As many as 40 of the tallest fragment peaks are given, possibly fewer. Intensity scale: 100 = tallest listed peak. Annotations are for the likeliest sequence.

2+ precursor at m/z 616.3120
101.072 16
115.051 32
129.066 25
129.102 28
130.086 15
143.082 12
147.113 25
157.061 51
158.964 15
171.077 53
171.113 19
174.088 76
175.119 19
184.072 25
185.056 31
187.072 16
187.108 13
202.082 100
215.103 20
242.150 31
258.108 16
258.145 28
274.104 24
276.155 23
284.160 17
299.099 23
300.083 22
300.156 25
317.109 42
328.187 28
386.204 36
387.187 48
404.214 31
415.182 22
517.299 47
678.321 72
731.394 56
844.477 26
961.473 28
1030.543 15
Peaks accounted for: 147.11: y(1) +K, 276.16: y(2) +E, 404.21: y(3) +Q, 517.30: y(4) +L, 731.39: y(6) +DV, 844.48: y(7) +L, 1030.54: y(9) +DA, 202.08: b(2) +NS, 317.11: b(3) +D, 129.10: y(1)-H2O, 130.09: y(1)-NH3, 258.15: y(2)-H2O, 386.20: y(3)-H2O, 387.19: y(3)-NH3, 184.07: b(2)-H2O, 185.06: b(2)-NH3, 299.10: b(3)-H2O, 300.08: b(3)-NH3, 174.09: a(2), 187.07: internal DA, 187.11: internal DV-CO, 215.10: internal DV, 242.15: internal LQ, 258.11: internal QE, 274.10: internal SDA, 300.16: internal DAL, 328.19: internal LDV, 415.18: internal DALD, 101.07: Q immonium
Peptide matches:
  NSDALDVLQEK, very high
Elemental formula: C51H86N14O21
Calculated mass: 1230.6092 Da
Precursor mass error: +0.2 ppm
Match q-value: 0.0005
Neutral mass: 1230.609 Da
Stretches of unproven order: N1-S2, D6-V7

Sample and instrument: Sample organism: Equus caballus. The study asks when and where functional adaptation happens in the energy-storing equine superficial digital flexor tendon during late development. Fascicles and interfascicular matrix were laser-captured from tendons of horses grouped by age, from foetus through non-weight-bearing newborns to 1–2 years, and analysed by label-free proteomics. Experimental condition: material: superficial digital flexor tendon interfascicular matrix; time: foetus (6-9 months gestation). Proteins were cut into peptides with trypsin. The instrument in this experiment was Q Exactive.